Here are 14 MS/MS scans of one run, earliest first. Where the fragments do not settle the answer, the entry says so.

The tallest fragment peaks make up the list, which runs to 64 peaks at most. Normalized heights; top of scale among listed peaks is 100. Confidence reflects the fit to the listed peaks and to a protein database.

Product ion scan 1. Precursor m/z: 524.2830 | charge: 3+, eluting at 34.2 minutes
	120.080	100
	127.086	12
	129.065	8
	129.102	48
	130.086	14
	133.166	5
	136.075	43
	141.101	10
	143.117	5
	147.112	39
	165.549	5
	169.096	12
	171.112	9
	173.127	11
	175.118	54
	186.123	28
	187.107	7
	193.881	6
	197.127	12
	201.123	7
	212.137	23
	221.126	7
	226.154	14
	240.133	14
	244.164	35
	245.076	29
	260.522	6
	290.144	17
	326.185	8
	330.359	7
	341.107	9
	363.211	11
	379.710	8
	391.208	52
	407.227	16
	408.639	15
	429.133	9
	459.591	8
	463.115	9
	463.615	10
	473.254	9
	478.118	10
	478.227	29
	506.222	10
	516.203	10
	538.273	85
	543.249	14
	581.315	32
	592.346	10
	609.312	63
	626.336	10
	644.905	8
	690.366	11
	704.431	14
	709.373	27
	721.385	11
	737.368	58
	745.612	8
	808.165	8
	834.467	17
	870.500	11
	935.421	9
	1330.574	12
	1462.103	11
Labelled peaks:
m/z 147.112: y1
m/z 244.164: y2
m/z 407.227: y3
m/z 592.346: y4
m/z 721.385: y5
m/z 834.467: y6
m/z 391.208: b3
m/z 538.273: b4
m/z 609.312: b5
m/z 737.368: b6
m/z 129.102: y1-18
m/z 130.086: y1-17
m/z 226.154: y2-18
m/z 473.254: y7-17^2+
m/z 363.211: a3
m/z 581.315: a5
m/z 709.373: a6
m/z 478.227: int EK(cam)Y
m/z 120.080: F immonium
m/z 136.075: Y immonium
Plausible peptides:
- RAYFAQIEK(cam)YPK - 0.70

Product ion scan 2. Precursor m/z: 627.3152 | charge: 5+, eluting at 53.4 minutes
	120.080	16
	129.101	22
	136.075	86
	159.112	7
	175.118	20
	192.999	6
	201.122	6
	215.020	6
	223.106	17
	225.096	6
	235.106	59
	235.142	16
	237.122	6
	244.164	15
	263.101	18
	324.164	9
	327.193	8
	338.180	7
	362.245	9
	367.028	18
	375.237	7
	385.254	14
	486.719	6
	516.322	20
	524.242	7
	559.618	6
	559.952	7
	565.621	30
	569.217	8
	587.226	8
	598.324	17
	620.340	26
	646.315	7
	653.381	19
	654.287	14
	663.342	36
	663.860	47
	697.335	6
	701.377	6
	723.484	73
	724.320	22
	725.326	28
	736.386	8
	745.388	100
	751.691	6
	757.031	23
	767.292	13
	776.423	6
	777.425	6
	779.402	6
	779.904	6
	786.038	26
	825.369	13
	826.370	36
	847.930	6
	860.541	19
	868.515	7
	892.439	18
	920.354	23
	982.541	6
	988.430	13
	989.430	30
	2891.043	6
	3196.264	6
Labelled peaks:
m/z 175.118: y1
m/z 516.322: y4
m/z 653.381: y5
m/z 327.193: y5^2+
m/z 982.541: y8
m/z 892.439: y15^2+
m/z 757.031: y19^3+
m/z 786.038: y20^3+
m/z 375.237: b3
m/z 663.342: b6
m/z 776.423: b7
m/z 646.315: b6-17
m/z 120.080: F immonium
m/z 136.075: Y immonium
m/z 777.425: b7 M+1
Plausible peptides:
- KVFSSNLSYANHLEESDVEDTLHVNKR picked at isotope +1 - 0.90
Matched intensity: 26%
Protein's organism: Saccharomyces cerevisiae

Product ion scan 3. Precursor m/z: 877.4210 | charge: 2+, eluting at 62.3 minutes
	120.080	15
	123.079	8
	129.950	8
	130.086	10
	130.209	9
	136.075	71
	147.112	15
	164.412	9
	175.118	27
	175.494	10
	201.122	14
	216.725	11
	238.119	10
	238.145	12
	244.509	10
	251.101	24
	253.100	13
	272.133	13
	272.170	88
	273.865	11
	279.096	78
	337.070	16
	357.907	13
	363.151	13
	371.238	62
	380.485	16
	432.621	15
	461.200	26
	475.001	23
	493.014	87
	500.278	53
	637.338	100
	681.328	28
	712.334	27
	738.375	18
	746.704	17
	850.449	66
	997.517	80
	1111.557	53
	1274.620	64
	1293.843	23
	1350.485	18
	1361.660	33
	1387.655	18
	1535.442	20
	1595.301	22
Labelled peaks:
m/z 175.118: y1
m/z 272.170: y2
m/z 371.238: y3
m/z 500.278: y4
m/z 637.338: y5
m/z 850.449: y7
m/z 997.517: y8
m/z 1111.557: y9
m/z 1274.620: y10
m/z 1361.660: y11
m/z 681.328: y11^2+
m/z 279.096: b2
m/z 461.200: b4-18
m/z 251.101: a2
m/z 201.122: int LS
m/z 120.080: F immonium
m/z 136.075: Y immonium
Plausible peptides:
- YDLSYNFNVHEVPR picked at isotope +1 - 0.99
Matched intensity: 64%
Protein's organism: Saccharomyces cerevisiae

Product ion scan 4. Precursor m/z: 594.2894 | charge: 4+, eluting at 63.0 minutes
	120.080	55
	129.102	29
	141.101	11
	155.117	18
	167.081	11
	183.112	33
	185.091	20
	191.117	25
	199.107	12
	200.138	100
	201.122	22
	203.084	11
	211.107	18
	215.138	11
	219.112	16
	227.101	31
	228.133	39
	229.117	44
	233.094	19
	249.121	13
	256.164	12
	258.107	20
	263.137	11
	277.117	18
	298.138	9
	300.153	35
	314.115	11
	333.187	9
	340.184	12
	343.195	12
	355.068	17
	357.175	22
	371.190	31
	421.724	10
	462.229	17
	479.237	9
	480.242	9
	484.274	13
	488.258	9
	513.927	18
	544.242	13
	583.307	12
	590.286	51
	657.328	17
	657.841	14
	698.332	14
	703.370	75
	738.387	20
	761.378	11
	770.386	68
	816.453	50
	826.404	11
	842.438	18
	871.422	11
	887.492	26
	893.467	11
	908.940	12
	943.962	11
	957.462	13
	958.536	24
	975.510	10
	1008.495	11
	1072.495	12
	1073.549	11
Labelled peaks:
m/z 544.242: y4
m/z 657.328: y5
m/z 842.438: y7
m/z 421.724: y7^2+
m/z 957.462: y8
m/z 479.237: y8^2+
m/z 1072.495: y9
m/z 770.386: y13^2+
m/z 513.927: y13^3+
m/z 943.962: y16^2+
m/z 228.133: b2
m/z 357.175: b3
m/z 129.102: y1-18
m/z 480.242: y4-64
m/z 893.467: y8-64
m/z 1008.495: y9-64
m/z 738.387: y13-64^2+
m/z 761.378: y13-18^2+
m/z 211.107: b2-17
m/z 200.138: a2
m/z 340.184: int PEI
m/z 583.307: int PEIKD
m/z 698.332: int PEIKDN(deam)
m/z 120.080: F immonium
Plausible peptides:
- NLEMAFEPEIKDN(deam)GKLSM(ox)YK - 0.90
Precursor error: +2.2 ppm
Matched intensity: 40%
Protein's organism: Saccharomyces cerevisiae

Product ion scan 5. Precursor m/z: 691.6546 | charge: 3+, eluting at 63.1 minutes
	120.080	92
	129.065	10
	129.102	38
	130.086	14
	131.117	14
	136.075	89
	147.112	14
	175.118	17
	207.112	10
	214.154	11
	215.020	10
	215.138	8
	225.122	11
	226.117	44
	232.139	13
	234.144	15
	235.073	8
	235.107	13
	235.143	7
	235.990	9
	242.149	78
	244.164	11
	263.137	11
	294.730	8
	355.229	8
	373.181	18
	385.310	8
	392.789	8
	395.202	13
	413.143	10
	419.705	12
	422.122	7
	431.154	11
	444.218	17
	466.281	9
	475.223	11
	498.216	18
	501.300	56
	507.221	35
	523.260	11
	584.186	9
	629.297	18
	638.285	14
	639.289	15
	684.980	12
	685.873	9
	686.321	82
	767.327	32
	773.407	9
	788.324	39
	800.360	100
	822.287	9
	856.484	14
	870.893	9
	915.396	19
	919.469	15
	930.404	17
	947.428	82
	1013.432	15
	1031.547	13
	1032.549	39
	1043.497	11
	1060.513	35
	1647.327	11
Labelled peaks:
m/z 175.118: y1
m/z 373.181: y3
m/z 444.218: y4
m/z 629.297: y6
m/z 686.321: y7
m/z 800.360: y8
m/z 947.428: y9
m/z 1060.513: y10
m/z 235.073: b2
m/z 788.324: b6
m/z 1013.432: b8
m/z 507.221: b8^2+
m/z 930.404: y9-17
m/z 498.216: b8-18^2+
m/z 214.154: int QL-28
m/z 226.117: int PQ
m/z 242.149: int QL
m/z 120.080: F immonium
m/z 136.075: Y immonium
Plausible peptides:
- M(ox)SYKDFPQLFNGGQATD(-h2o)R - 0.75
- M(ox)SYKDFPQLFNGGQAT(-h2o)DR - 0.15
The peaks do not settle the modification site.
Protein's organism: Saccharomyces cerevisiae

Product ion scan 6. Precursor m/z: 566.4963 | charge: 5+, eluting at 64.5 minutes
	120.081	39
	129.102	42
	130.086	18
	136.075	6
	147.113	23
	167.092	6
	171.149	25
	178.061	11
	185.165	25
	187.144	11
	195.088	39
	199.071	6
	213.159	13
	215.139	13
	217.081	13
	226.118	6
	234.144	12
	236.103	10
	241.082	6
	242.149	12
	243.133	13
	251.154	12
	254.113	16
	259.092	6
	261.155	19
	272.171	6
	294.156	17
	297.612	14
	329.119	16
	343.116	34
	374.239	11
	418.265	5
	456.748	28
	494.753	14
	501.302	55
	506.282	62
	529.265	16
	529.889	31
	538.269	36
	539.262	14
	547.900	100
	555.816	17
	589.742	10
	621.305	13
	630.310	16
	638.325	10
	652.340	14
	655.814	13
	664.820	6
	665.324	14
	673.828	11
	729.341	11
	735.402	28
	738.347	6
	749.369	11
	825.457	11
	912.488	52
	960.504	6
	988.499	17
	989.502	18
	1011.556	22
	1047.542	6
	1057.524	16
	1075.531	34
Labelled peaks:
m/z 147.113: y1
m/z 261.155: y2
m/z 374.239: y3
m/z 825.457: y7
m/z 912.488: y8
m/z 456.748: y8^2+
m/z 1011.556: y9
m/z 506.282: y9^2+
m/z 555.816: y10^2+
m/z 195.088: b2
m/z 294.156: b3
m/z 988.499: b8
m/z 494.753: b8^2+
m/z 1075.531: b9
m/z 538.269: b9^2+
m/z 630.310: b11^2+
m/z 673.828: b12^2+
m/z 738.347: b13^2+
m/z 129.102: y1-18
m/z 130.086: y1-17
m/z 1057.524: b9-18
m/z 529.265: b9-18^2+
m/z 621.305: b11-18^2+
m/z 664.820: b12-18^2+
m/z 729.341: b13-18^2+
m/z 167.092: a2
m/z 960.504: a8
m/z 1047.542: a9
m/z 185.165: int VI-28
m/z 199.071: int SE-18
m/z 213.159: int VI
m/z 215.139: int EL-28
m/z 217.081: int SE
m/z 241.082: int EE-18
m/z 243.133: int EL
m/z 259.092: int EE
m/z 120.081: F immonium
m/z 136.075: Y immonium
m/z 665.324: b12-18^2+ M+1
m/z 989.502: b8 M+1
Plausible peptides:
- GHVIRDYFSPSSEELVVSSNHLLNK picked at isotope +1 - 0.99
Matched intensity: 61%
Protein's organism: Saccharomyces cerevisiae

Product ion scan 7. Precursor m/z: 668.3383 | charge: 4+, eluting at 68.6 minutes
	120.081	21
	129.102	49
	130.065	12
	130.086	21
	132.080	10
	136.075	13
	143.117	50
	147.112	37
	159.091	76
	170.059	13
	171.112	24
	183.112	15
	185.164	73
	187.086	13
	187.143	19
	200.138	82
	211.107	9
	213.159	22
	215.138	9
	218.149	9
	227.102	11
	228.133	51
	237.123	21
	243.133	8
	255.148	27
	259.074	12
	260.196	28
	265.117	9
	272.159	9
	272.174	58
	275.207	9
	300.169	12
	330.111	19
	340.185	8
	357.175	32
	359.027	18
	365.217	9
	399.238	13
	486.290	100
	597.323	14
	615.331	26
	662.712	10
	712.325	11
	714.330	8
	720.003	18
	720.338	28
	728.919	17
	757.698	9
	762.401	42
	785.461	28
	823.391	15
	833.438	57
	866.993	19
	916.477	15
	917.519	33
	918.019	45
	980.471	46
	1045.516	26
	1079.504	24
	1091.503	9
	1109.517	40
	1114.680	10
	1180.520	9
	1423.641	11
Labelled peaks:
m/z 147.112: y1
m/z 218.149: y2
m/z 365.217: y3
m/z 183.112: y3^2+
m/z 823.391: y7
m/z 1180.520: y10
m/z 1423.641: y12
m/z 712.325: y12^2+
m/z 1079.504: y19^2+
m/z 720.003: y19^3+
m/z 757.698: y20^3+
m/z 213.159: b2
m/z 399.238: b3
m/z 129.102: y1-18
m/z 130.086: y1-17
m/z 200.138: y2-18
m/z 615.331: b11-17^2+
m/z 185.164: a2
m/z 120.081: F immonium
m/z 159.091: W immonium
m/z 720.338: y19^3+ M+1
Plausible peptides:
- LVWIGSSDFLKN(deam)KNQDSNQEFAK picked at isotope +1 - 0.80
- LVWIGSSDFLKNKN(deam)QDSNQEFAK picked at isotope +1 - 0.10
Protein's organism: Saccharomyces cerevisiae

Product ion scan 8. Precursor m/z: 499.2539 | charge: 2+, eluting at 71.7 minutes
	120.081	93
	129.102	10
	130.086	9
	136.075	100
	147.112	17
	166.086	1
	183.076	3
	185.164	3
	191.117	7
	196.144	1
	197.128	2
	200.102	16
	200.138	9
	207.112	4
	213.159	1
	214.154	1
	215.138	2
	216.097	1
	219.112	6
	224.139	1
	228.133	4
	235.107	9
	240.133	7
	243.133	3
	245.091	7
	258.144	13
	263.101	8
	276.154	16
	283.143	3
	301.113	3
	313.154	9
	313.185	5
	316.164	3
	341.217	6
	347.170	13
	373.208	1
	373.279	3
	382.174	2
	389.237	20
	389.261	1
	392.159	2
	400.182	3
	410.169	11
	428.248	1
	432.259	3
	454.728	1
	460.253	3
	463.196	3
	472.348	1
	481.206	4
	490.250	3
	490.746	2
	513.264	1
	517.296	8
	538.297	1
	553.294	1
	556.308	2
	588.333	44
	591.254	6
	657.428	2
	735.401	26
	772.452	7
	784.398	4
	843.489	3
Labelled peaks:
m/z 147.112: y1
m/z 276.154: y2
m/z 389.237: y3
m/z 517.296: y4
m/z 588.333: y5
m/z 735.401: y6
m/z 263.101: b2
m/z 410.169: b3
m/z 481.206: b4
m/z 129.102: y1-18
m/z 130.086: y1-17
m/z 258.144: y2-18
m/z 245.091: b2-18
m/z 392.159: b3-18
m/z 463.196: b4-18
m/z 591.254: b5-18
m/z 235.107: a2
m/z 382.174: a3
m/z 490.250: prec-18^2+
m/z 191.117: int FA-28
m/z 200.102: int AQ
m/z 215.138: int IE-28
m/z 219.112: int FA
m/z 243.133: int IE
m/z 313.185: int AQI
m/z 347.170: int FAQ
m/z 460.253: int FAQI
m/z 120.081: F immonium
m/z 136.075: Y immonium
Plausible peptides:
- (fo)-AYFAQIEK - 0.85
Precursor error: +1.6 ppm
Matched intensity: 82%
Protein's organism: Saccharomyces cerevisiae

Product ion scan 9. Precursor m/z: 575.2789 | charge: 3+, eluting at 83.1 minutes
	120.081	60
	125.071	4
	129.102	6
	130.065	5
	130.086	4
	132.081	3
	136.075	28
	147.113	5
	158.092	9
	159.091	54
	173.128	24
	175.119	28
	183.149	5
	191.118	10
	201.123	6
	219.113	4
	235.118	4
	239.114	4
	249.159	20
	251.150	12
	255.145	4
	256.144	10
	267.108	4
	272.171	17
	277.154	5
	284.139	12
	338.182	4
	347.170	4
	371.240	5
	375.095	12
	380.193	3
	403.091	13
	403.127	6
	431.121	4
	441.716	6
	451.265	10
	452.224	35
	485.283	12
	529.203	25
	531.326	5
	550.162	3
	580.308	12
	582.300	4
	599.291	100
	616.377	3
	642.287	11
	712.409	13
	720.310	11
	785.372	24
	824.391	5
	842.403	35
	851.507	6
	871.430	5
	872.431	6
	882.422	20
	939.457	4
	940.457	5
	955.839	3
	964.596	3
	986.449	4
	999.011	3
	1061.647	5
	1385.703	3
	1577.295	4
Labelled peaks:
m/z 175.119: y1
m/z 338.182: y2
m/z 452.224: y3
m/z 599.291: y4
m/z 785.372: y5
m/z 882.422: y6
m/z 441.716: y6^2+
m/z 201.123: b2
m/z 451.265: b4
m/z 580.308: b5
m/z 842.403: b7
m/z 939.457: b8
m/z 158.092: y1-17
m/z 824.391: b7-18
m/z 173.128: a2
m/z 239.114: int HE-28
m/z 251.150: int IH
m/z 256.144: int PW-28
m/z 267.108: int HE
m/z 284.139: int PW
m/z 380.193: int IHE
m/z 529.203: int HEFD
m/z 120.081: F immonium
m/z 136.075: Y immonium
m/z 159.091: W immonium
m/z 940.457: b8 M+1
Plausible peptides:
- SIIHEFDPWFNYR - 0.99
Precursor error: -0.3 ppm
Matched intensity: 69%
Protein's organism: Saccharomyces cerevisiae

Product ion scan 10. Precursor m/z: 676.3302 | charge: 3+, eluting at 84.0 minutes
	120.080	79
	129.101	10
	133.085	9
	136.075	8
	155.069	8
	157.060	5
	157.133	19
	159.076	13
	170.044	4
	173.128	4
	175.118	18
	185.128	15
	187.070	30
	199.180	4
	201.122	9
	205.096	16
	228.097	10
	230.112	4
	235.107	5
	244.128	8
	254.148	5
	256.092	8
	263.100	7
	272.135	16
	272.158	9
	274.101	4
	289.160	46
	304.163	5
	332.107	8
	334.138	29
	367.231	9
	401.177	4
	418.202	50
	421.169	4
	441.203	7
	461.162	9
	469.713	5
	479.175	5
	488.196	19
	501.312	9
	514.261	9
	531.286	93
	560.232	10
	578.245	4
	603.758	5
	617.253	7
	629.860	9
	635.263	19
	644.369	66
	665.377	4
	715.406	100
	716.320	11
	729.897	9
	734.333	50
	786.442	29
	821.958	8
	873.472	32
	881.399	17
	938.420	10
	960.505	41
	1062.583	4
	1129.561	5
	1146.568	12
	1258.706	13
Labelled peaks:
m/z 175.118: y1
m/z 289.160: y2
m/z 418.202: y3
m/z 531.286: y4
m/z 644.369: y5
m/z 715.406: y6
m/z 786.442: y7
m/z 873.472: y8
m/z 960.505: y9
m/z 1146.568: y11
m/z 244.128: b2
m/z 488.196: b4
m/z 635.263: b5
m/z 734.333: b6
m/z 881.399: b7
m/z 441.203: b7^2+
m/z 938.420: b8
m/z 469.713: b8^2+
m/z 272.135: y2-17
m/z 401.177: y3-17
m/z 514.261: y4-17
m/z 617.253: b5-18
m/z 716.320: b6-18
m/z 129.101: a1
m/z 157.133: int AL-28
m/z 159.076: int SA
m/z 185.128: int AL
m/z 187.070: int GE
m/z 205.096: int FG
m/z 230.112: int SAA
m/z 235.107: int DF-28
m/z 256.092: int GES-18
m/z 263.100: int DF
m/z 274.101: int GES
m/z 304.163: int VFG
m/z 332.107: int SED
m/z 334.138: int FGE
m/z 421.169: int FGES
m/z 479.175: int SEDF
m/z 120.080: F immonium
Plausible peptides:
- (fo)-KSEDFVFGESSAALLENR - 0.70
- KS(fo)EDFVFGESSAALLENR - 0.15
The peaks do not settle the modification site.
Protein's organism: Saccharomyces cerevisiae

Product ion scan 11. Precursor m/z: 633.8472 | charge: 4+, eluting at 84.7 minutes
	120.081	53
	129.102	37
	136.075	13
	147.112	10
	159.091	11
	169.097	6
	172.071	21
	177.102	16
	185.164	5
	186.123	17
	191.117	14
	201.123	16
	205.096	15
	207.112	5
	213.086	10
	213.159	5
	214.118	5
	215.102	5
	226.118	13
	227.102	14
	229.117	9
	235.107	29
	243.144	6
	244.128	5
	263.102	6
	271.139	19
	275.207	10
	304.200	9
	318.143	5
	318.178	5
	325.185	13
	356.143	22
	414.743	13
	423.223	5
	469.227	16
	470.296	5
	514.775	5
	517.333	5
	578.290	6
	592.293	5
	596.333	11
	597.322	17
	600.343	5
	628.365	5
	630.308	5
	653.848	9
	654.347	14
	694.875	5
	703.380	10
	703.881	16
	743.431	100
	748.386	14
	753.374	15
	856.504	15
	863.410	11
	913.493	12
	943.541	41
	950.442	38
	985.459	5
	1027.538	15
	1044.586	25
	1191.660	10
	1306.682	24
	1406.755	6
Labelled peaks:
m/z 147.112: y1
m/z 275.207: y2
m/z 517.333: y4
m/z 743.431: y6
m/z 856.504: y7
m/z 943.541: y8
m/z 1044.586: y9
m/z 1191.660: y10
m/z 596.333: y10^2+
m/z 1306.682: y11
m/z 653.848: y11^2+
m/z 703.380: y12^2+
m/z 654.347: y18^3+
m/z 229.117: b2
m/z 470.296: b4
m/z 913.493: b9
m/z 1027.538: b10
m/z 129.102: y1-18
m/z 628.365: y5-18
m/z 201.123: a2
m/z 172.071: int GN
m/z 186.123: int NV-28
m/z 214.118: int NV
m/z 215.102: int VD
m/z 227.102: int PE
m/z 235.107: int DF-28
m/z 244.128: int DK
m/z 263.102: int DF
m/z 271.139: int GNV
m/z 356.143: int PEE
m/z 469.227: int LPEE
m/z 597.322: int PEELK
m/z 120.081: F immonium
m/z 703.881: y12^2+ M+1
Plausible peptides:
- IDKITDGLGNVVDFTSLPEELKK picked at isotope +1 - 0.99
Matched intensity: 68%
Protein's organism: Saccharomyces cerevisiae

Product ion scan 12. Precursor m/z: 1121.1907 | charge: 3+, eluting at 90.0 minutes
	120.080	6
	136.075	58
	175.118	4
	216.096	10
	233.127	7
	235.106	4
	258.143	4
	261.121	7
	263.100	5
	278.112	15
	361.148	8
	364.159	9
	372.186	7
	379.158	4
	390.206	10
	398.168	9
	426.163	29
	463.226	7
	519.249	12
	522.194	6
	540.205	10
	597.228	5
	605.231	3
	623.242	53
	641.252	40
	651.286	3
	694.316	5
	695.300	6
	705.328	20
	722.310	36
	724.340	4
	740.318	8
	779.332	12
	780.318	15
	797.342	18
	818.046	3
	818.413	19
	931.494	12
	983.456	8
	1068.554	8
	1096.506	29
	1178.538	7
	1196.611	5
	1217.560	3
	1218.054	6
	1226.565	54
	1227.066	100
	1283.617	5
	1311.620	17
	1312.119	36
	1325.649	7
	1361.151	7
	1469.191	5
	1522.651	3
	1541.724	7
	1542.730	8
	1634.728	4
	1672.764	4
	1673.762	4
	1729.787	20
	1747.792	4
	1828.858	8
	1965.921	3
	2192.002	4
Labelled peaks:
m/z 175.118: y1
m/z 390.206: y3
m/z 519.249: y4
m/z 705.328: y5
m/z 818.413: y6
m/z 931.494: y7
m/z 1068.554: y8
m/z 1196.611: y9
m/z 1325.649: y10
m/z 1541.724: y12
m/z 1672.764: y13
m/z 1729.787: y14
m/z 1828.858: y15
m/z 1965.921: y16
m/z 983.456: y16^2+
m/z 2192.002: y18
m/z 1096.506: y18^2+
m/z 1226.565: y20^2+
m/z 1311.620: y22^2+
m/z 1361.151: y23^2+
m/z 263.100: b2
m/z 426.163: b3
m/z 540.205: b4
m/z 641.252: b5
m/z 740.318: b6
m/z 797.342: b7
m/z 1217.560: y20-18^2+
m/z 1218.054: y20-17^2+
m/z 522.194: b4-18
m/z 623.242: b5-18
m/z 722.310: b6-18
m/z 779.332: b7-18
m/z 780.318: b7-17
m/z 235.106: a2
m/z 398.168: a3
m/z 216.096: int NT
m/z 233.127: int PY-28
m/z 258.143: int TVG
m/z 261.121: int PY
m/z 278.112: int YN
m/z 361.148: int YNT-18
m/z 364.159: int PEH
m/z 372.186: int NTVG
m/z 379.158: int YNT
m/z 463.226: int PEHV
m/z 651.286: int PEHVGM
m/z 120.080: F immonium
m/z 136.075: Y immonium
m/z 1227.066: y20^2+ M+1
m/z 1312.119: y22^2+ M+1
m/z 1542.730: y12 M+1
m/z 1673.762: y13 M+1
Plausible peptides:
- (fo)-SFYNTVGIPYPEHVGMSEEQHLLWETNR - 0.80
- S(fo)FYNTVGIPYPEHVGMSEEQHLLWETNR - 0.05
The peaks do not settle the modification site.
Protein's organism: Saccharomyces cerevisiae

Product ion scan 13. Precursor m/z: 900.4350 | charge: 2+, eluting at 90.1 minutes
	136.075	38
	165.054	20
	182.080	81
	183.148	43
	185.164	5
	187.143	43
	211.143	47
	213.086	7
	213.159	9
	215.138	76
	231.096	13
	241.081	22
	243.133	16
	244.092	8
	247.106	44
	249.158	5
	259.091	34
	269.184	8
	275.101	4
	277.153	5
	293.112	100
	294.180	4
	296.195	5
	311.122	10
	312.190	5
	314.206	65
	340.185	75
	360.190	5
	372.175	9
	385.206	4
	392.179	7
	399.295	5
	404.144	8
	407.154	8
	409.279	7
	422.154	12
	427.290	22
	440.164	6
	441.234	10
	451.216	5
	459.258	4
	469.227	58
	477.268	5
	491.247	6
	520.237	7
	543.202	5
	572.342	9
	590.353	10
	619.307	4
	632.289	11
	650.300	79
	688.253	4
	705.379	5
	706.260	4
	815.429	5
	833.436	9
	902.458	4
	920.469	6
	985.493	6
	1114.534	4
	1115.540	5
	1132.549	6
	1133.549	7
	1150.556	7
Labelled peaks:
m/z 182.080: y1
m/z 311.122: y2
m/z 440.164: y3
m/z 650.300: y5
m/z 215.138: b2
m/z 314.206: b3
m/z 427.290: b4
m/z 590.353: b5
m/z 705.379: b6
m/z 833.436: b7
m/z 920.469: b8
m/z 1150.556: b10
m/z 293.112: y2-18
m/z 422.154: y3-18
m/z 632.289: y5-18
m/z 296.195: b3-18
m/z 409.279: b4-18
m/z 572.342: b5-18
m/z 815.429: b7-18
m/z 902.458: b8-18
m/z 1132.549: b10-18
m/z 187.143: a2
m/z 399.295: a4
m/z 183.148: int PL-28
m/z 185.164: int LV-28
m/z 211.143: int PL
m/z 213.086: int TE-18
m/z 213.159: int LV
m/z 231.096: int TE
m/z 241.081: int EE-18
m/z 243.133: int LE
m/z 244.092: int DQ
m/z 249.158: int LY-28
m/z 259.091: int EE
m/z 277.153: int LY
m/z 340.185: int EPL
m/z 372.175: int LEE
m/z 392.179: int LYD
m/z 407.154: int YDQ
m/z 441.234: int TEPL
m/z 469.227: int EPLE
m/z 491.247: int VLYD
m/z 520.237: int LYDQ
m/z 136.075: Y immonium
m/z 1133.549: b10-18 M+1
Plausible peptides:
- TLVLYDQSTEPLEEY - 0.99
Precursor error: +2.3 ppm
Matched intensity: 87%
Protein's organism: Saccharomyces cerevisiae

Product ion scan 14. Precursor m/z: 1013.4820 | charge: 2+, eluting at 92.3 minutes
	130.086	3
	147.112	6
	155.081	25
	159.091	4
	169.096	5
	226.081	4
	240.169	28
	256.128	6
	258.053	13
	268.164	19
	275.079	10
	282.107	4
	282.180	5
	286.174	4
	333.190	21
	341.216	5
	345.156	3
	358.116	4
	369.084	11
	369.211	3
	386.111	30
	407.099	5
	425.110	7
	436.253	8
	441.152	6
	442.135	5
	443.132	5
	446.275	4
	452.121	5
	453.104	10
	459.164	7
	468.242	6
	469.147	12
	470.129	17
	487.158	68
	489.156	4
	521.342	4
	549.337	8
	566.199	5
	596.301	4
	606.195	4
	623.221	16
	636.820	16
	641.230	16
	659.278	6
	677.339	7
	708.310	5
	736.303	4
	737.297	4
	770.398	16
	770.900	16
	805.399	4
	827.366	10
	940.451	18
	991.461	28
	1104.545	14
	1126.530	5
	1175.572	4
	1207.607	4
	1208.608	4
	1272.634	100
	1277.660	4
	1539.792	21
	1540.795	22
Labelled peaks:
m/z 147.112: y1
m/z 333.190: y2
m/z 446.275: y3
m/z 677.339: y5
m/z 805.399: y6
m/z 991.461: y8
m/z 1104.545: y9
m/z 1175.572: y10
m/z 1272.634: y11
m/z 636.820: y11^2+
m/z 1539.792: y14
m/z 770.398: y14^2+
m/z 258.053: b2
m/z 386.111: b3
m/z 487.158: b4
m/z 641.230: b6
m/z 130.086: y1-17
m/z 369.084: b3-17
m/z 469.147: b4-18
m/z 470.129: b4-17
m/z 566.199: b5-18
m/z 623.221: b6-18
m/z 736.303: b7-18
m/z 358.116: a3
m/z 459.164: a4
m/z 155.081: int PG
m/z 169.096: int PA
m/z 226.081: int N(-nh3)Q
m/z 256.128: int TPG
m/z 268.164: int PGL
m/z 282.180: int LPA
m/z 345.156: int C(cam)AI
m/z 369.211: int TPGL
m/z 436.253: int PGLPA
m/z 468.242: int PALGE
m/z 549.337: int PGLPAL
m/z 596.301: int PALGEQ
m/z 159.091: W immonium
m/z 770.900: y14^2+ M+1
m/z 1540.795: y14 M+1
Plausible peptides:
- C(cam)N(-nh3)QTPGLPALGEQC(cam)AIWK - 0.40
- C(cam)NQ(-nh3)TPGLPALGEQC(cam)AIWK - 0.30
The peaks do not settle the modification site.

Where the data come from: The material is from Saccharomyces cerevisiae. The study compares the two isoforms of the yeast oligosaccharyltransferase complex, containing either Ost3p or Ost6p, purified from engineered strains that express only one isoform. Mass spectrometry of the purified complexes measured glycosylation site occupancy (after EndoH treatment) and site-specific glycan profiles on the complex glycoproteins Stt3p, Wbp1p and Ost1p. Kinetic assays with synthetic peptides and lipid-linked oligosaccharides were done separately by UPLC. Sample details: strain: BY4742 derivative; material: purified oligosaccharyltransferase complex; genotype: OST3 complex only (ost6 deletion, OST3 overexpression, OST4-1D4 tag); extract: tryptic peptides, EndoH deglycosylated. The sample was digested using trypsin. The instrument in this experiment was Q Exactive; ions were fragmented by HCD.